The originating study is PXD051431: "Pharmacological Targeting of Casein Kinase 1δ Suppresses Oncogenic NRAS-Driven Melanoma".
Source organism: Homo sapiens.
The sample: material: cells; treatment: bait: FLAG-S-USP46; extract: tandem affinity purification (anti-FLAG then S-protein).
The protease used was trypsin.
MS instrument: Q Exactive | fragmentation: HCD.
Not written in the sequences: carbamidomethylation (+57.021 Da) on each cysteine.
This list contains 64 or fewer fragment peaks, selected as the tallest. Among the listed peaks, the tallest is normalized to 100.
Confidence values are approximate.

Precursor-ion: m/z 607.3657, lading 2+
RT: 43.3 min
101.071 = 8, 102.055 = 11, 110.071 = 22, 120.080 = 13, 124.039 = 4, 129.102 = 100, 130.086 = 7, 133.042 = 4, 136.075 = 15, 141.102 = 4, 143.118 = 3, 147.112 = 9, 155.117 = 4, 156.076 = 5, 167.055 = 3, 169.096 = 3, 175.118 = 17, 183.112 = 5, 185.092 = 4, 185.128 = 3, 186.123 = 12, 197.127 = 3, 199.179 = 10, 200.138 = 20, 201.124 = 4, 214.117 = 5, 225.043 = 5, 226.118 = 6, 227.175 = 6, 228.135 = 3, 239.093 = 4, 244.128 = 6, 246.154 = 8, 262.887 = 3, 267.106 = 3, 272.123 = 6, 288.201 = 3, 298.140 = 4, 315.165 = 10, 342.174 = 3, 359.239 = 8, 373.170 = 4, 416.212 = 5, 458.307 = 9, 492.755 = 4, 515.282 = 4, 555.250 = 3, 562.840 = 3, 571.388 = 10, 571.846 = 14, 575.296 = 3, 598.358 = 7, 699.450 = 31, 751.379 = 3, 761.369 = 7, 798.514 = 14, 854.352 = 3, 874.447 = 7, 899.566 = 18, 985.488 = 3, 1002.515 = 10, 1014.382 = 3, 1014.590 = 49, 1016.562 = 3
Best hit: AKDTVQLVIAR [99%]
Elemental formula: C53H96N16O16 | Cleavages seen: 10 of 10 | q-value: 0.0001 | Protein: Multiple PDZ domain protein (MPDZ, O75970) | Species: Homo sapiens | Stretches of unproven order: none
Fragment ions:
ion	m/z
y9	1014.590
y6	699.450
b2	200.138
y8	899.566
y1	175.118
y7	798.514
y10++	571.846
b3	315.165
y5	571.388
y4	458.307
y3	359.239
immonium Q	101.071
y2	246.154
precursor-H2O++	598.358
b4	416.212
b2-NH3	183.112
b3-NH3	298.140
b5	515.282
y10-H2O++	562.840